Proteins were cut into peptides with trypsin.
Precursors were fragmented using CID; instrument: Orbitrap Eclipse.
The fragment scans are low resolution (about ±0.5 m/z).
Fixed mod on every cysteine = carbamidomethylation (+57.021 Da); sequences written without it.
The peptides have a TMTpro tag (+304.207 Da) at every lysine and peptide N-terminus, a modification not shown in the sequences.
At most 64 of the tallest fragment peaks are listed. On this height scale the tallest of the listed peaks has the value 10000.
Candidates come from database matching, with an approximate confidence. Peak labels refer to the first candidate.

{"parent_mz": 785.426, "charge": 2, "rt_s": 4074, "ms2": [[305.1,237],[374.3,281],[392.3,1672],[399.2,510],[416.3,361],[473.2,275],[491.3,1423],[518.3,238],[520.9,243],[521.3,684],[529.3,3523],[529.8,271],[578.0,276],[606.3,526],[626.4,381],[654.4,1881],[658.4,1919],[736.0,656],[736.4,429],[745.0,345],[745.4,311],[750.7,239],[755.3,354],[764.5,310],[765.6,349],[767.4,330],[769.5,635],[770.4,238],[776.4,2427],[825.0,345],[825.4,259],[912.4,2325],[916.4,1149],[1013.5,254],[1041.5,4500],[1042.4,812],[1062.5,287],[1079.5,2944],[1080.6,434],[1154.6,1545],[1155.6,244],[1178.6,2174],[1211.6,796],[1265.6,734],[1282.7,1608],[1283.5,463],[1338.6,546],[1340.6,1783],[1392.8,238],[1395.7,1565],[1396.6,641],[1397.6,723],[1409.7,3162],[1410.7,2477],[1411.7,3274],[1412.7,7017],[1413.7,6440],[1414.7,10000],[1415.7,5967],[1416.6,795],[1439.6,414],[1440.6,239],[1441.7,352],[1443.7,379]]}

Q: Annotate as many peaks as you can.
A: 416.3 = y4, 529.3 = y5 +I, 658.4 = y6 +E, 916.4 = y8 +EE, 1079.5 = y9 +Y, 1178.6 = y10 +V, 392.3 = b1 +S, 491.3 = b2 +V, 654.4 = b3 +Y, 912.4 = b5 +EE, 1041.5 = b6 +E, 1154.6 = b7 +I, 1211.6 = b8 +G, 1282.7 = b9 +A, 1395.7 = b10 +L, 399.2 = y4-NH3, 769.5 = y7-H2O, 1062.5 = y9-NH3, 473.2 = b2-H2O, 626.4 = a3, 755.3 = a4, 1013.5 = a6, 776.4 = precursor-H2O++, 1042.4 = b6 isotope, 1080.6 = y9 isotope, 1155.6 = b7 isotope, 1283.5 = b9 isotope, 1396.6 = b10 isotope

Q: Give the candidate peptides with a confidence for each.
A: SVYEEEIGALR - near certain

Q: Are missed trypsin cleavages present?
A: Count: 0.

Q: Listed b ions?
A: b1, b2, b3, b5, b6, b7, b8, b9 and b10.

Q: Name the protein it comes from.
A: Glutathione peroxidase (KY5_7782c, A0A291QLT8), residues 2 to 12.